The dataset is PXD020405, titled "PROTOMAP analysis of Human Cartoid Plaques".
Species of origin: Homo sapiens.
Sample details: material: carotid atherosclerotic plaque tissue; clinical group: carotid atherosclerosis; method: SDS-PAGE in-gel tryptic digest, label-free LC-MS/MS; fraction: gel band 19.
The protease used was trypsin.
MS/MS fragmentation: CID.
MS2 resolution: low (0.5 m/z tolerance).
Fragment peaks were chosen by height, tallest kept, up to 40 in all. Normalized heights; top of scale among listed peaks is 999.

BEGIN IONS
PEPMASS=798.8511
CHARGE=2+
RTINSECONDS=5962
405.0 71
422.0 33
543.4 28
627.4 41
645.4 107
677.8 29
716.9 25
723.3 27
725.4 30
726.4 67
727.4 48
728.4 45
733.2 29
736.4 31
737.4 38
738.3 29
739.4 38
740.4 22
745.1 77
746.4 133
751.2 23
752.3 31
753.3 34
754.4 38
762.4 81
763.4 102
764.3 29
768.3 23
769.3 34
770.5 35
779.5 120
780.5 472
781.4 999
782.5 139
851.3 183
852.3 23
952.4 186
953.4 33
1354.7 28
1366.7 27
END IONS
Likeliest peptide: MVETALTPDAC(pam)YPD - 0.35
Annotation: {"b6-H2O": 627.4, "b6": 645.4, "b7": 746.4, "y6": 754.4, "y7": 851.3, "y7 isotope": 852.3, "y8": 952.4, "y8 isotope": 953.4}